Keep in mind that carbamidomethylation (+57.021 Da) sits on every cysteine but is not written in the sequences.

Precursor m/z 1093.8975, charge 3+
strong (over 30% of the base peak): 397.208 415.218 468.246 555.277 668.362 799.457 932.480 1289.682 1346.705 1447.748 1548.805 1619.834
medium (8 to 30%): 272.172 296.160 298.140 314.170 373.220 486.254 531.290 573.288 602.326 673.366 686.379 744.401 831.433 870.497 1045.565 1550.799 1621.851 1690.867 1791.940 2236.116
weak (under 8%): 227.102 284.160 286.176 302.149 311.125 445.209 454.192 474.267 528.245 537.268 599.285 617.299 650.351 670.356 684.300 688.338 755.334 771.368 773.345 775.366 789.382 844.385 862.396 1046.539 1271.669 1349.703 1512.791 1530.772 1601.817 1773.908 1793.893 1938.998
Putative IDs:
* (ac)-ASLTASLLASSPEAFTAATTGPFLTSAAAGTTPR, probability 0.99
Mods: acetylation on the N-terminus; Elemental formula: C144H231N37O50; Mass error: +1.1 ppm; Residues the ladder does not order: A1-L3, P12-A14, P22-F23, P33-R34
Fragment ions: 272.172 y2 +PR, 373.220 y3 +T, 474.267 y4 +T, 531.290 y5 +G, 602.326 y6 +A, 673.366 y7 +A, 744.401 y8 +A, 831.433 y9 +S, 932.480 y10 +T, 1045.565 y11 +L, 1289.682 y13 +PF, 1346.705 y14 +G, 1447.748 y15 +T, 1548.805 y16 +T, 1619.834 y17 +A, 1690.867 y18 +A, 1791.940 y19 +T, 1938.998 y20 +F, 2236.116 y23 +PEA, 314.170 b3 +(ac)-ASL, 415.218 b4 +T, 486.254 b5 +A, 573.288 b6 +S, 686.379 b7 +L, 799.457 b8 +L, 870.497 b9 +A, 1271.669 y13-H2O, 1530.772 y16-H2O, 1601.817 y17-H2O, 1773.908 y19-H2O, 296.160 b3-H2O, 397.208 b4-H2O, 468.246 b5-H2O, 555.277 b6-H2O, 668.362 b7-H2O, 286.176 a3, 227.102 int PE, 298.140 int PEA, 302.149 int GPF, 445.209 int PEAF

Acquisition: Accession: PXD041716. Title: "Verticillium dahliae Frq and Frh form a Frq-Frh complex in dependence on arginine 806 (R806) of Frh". The sample analysed here came from Verticillium dahliae JR2. Recorded for this sample: strain: JR2; material: mycelium; medium: simulated xylem medium; time: 2 days; extract: GFP pull-down eluate. The sample was digested using trypsin. Instrument for these spectra: Q Exactive HF. Peaks come from MaxQuant's processed lists, in which most multiply charged fragments are given as 1+.